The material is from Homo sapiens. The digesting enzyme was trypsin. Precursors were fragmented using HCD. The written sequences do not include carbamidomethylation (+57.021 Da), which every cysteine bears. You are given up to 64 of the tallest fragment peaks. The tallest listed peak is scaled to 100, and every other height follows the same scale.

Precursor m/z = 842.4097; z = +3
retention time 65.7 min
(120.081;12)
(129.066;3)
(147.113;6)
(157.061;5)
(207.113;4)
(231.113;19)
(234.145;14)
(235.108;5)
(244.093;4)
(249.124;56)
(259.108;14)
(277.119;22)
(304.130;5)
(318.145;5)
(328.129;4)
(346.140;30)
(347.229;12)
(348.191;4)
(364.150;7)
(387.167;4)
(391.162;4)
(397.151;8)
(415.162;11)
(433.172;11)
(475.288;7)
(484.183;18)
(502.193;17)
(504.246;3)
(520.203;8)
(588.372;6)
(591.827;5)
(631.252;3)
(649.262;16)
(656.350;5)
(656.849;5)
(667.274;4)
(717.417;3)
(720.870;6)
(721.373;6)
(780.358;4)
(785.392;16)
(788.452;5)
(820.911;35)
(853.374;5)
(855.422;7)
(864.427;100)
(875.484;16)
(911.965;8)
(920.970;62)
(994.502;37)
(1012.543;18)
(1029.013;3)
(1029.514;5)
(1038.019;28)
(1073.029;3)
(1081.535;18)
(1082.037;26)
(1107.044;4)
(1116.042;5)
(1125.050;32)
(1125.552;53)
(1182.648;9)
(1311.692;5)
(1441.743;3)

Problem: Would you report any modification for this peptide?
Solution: No.

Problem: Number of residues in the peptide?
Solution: 23 residues.

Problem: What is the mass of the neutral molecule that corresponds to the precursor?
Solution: Take the m/z, subtract 1.00728, multiply what remains by 3, and you get 2524.207 Da.

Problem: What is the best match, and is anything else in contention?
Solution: EFSSSFLSAEEEGLHSAELQLSK
Probability correct: 0.99

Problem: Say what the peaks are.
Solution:
120.081 → immonium F
147.113 → y1
207.113 → int FS-28
234.145 → y2
235.108 → int FS
249.124 → a2
259.108 → b2-18
277.119 → b2
346.140 → b3-18
347.229 → y3
348.191 → int SFL
364.150 → b3
433.172 → b4-18
475.288 → y4
520.203 → b5-18
588.372 → y5
591.827 → y11^2+
656.350 → y12^2+
656.849 → y12^2+ 13C
667.274 → b6-18
717.417 → y6
720.870 → y13^2+
721.373 → y13^2+ 13C
780.358 → b7-18
785.392 → y14^2+
788.452 → y7
820.911 → y15^2+
855.422 → y16-18^2+
864.427 → y16^2+
875.484 → y8
911.965 → y17-18^2+
920.970 → y17^2+
994.502 → y18^2+
1012.543 → y9
1029.013 → y19-18^2+
1029.514 → y19-17^2+
1038.019 → y19^2+
1073.029 → y20-17^2+
1081.535 → y20^2+
1082.037 → y20^2+ 13C
1116.042 → y21-18^2+
1125.050 → y21^2+
1125.552 → y21^2+ 13C
1182.648 → y11
1311.692 → y12